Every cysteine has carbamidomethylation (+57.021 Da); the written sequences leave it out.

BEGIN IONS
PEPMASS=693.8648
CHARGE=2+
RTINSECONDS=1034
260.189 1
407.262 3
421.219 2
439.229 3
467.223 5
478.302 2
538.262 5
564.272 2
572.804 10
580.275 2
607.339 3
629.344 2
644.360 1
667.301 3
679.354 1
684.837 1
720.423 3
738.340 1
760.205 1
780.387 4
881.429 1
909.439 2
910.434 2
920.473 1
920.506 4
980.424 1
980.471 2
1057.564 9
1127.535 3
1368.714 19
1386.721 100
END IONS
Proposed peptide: ELSHAELEAFIK (secure)
Precursor error: -2.9 ppm; Matched intensity: 84%; Cleavages seen: 10 of 11; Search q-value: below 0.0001; Protein's organism: Saccharomyces cerevisiae; Precursor neutral mass: 1385.715 Da
What each peak is: 407.262 [y3] | 439.229 [a4] | 467.223 [b4] | 478.302 [y4] | 538.262 [b5] | 564.272 [b10^2+] | 572.804 [y10^2+] | 607.339 [y5] | 629.344 [y11^2+] | 667.301 [b6] | 720.423 [y6] | 780.387 [b7] | 881.429 [a8] | 909.439 [b8] | 910.434 [b8 isotope] | 920.506 [y8] | 980.471 [b9] | 1057.564 [y9] | 1127.535 [b10] | 1386.721 [precursor]

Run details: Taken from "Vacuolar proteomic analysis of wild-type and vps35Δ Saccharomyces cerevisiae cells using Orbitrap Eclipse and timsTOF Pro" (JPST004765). Sample: Saccharomyces cerevisiae. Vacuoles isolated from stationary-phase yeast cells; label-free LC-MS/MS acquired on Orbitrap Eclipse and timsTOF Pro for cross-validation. Recorded for this sample: strain: BY4741; material: isolated vacuoles; genotype: wild type; time: stationary phase. Digestion was done with trypsin.